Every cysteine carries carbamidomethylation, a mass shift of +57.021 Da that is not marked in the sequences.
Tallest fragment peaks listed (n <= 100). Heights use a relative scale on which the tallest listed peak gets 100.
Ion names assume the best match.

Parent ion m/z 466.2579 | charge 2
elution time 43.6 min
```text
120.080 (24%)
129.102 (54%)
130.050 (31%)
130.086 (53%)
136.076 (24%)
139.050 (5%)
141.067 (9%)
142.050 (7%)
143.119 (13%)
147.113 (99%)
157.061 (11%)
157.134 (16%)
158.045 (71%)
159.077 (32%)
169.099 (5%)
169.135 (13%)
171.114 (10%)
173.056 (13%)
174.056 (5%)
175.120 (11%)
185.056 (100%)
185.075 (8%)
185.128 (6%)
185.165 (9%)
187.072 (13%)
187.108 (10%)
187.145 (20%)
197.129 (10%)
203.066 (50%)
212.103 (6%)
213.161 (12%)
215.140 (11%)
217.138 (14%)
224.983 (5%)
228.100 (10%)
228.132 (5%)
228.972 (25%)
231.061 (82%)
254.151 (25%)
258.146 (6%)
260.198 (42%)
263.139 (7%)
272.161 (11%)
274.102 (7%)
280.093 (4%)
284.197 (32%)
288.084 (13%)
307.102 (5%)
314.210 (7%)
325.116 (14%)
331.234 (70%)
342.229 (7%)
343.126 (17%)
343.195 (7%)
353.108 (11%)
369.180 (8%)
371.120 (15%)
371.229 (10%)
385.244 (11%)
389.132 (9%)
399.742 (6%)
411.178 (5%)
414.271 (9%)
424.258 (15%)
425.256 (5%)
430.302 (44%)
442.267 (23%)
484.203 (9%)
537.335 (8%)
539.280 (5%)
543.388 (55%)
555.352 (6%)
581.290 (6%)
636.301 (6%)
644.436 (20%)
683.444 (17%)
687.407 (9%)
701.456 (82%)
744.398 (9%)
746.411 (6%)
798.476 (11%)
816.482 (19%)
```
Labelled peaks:
mz,ion
147.11,y1
260.20,y2
331.23,y3
430.30,y4
543.39,y5
644.44,y6
701.46,y7
816.48,y8
231.06,b2
288.08,b3
389.13,b4
129.10,y1-H2O
130.09,y1-NH3
314.21,y3-NH3
683.44,y7-H2O
342.23,y7-H2O++
798.48,y8-H2O
399.74,y8-H2O++
371.12,b4-H2O
484.20,b5-H2O
203.07,a2
141.07,GT-H2O internal
143.12,VA-CO internal
157.13,AI-CO internal
159.08,GT internal
171.11,VA internal
173.06,DG internal
185.13,AI internal
185.17,LV-CO internal
187.15,TL-CO internal
197.13,TL-H2O internal
213.16,LV internal
215.14,TL internal
254.15,GTL-H2O internal
272.16,GTL internal
274.10,DGT internal
284.20,LVA internal
371.23,GTLV internal
385.24,TLVA internal
Candidates, best first:
- N[+0.9840]DGTLVAIK, near certain
Elemental formula: C40H70N10O15 | Mass error: -1.0 ppm | Share of listed intensity explained: 63% | Bonds covered: 8 of 8 | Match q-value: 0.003 | Stretches of unproven order: none

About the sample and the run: Digestion was done with trypsin. These are HCD spectra acquired on Orbitrap Exploris 480.